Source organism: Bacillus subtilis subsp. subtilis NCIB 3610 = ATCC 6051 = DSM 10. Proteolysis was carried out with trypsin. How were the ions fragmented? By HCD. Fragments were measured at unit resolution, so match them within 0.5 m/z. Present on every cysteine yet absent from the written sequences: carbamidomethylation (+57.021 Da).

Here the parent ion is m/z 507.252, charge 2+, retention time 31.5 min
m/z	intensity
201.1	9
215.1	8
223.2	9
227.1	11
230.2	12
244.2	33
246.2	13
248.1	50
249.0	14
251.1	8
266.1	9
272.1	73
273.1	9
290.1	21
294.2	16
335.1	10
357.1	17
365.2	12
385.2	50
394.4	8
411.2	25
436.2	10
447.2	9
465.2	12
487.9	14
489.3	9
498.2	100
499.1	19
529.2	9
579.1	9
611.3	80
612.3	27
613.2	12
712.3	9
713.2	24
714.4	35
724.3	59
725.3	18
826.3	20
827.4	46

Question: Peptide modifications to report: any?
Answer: No.

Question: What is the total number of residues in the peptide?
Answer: 8 residues long.

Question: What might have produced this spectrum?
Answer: ECLLSYTK (0.99)

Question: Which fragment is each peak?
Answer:
| m/z | ion |
|---|---|
| 230.2 | y2-18 |
| 248.1 | y2 |
| 272.1 | b2-18 |
| 290.1 | b2 |
| 385.2 | b3-18 |
| 411.2 | y3 |
| 611.3 | y5 |
| 612.3 | y5 isotope |
| 724.3 | y6 |
| 725.3 | y6 isotope |

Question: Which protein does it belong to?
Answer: Tryptophan prenyltransferase ComQ (comQ, P33690), residues 285 to 292.

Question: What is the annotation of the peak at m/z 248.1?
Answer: That's y2 at m/z 248.1, in other words the last 2 residues (TK), charge 1+.

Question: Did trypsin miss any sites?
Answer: The peptide contains none.

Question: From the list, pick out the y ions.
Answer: y2, y3, y5 and y6.